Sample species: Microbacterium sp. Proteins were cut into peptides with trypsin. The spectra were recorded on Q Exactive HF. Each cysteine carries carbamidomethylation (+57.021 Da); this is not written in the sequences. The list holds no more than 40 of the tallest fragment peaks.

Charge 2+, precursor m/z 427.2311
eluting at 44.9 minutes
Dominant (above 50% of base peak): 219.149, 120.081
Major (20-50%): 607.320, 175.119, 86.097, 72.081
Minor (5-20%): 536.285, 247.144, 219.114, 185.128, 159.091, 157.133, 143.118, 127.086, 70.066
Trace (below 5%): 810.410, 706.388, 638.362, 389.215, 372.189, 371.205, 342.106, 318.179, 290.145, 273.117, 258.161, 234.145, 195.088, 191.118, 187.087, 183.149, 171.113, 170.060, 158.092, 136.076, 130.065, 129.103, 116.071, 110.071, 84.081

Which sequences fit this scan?
FVAFVDR
ID confidence: 0.99

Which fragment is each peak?
immonium V at 72.081; immonium F at 120.081; internal VA-28 at 143.118; y1-17 at 158.092; internal VA at 171.113; y1 at 175.119; internal AF-28 at 191.118; internal AF at 219.114; a2 at 219.149; b2 at 247.144; y2-17 at 273.117; y2 at 290.145; b3 at 318.179; y3-18 at 371.205; y3-17 at 372.189; y3 at 389.215; y4 at 536.285; y5 at 607.320; y6 at 706.388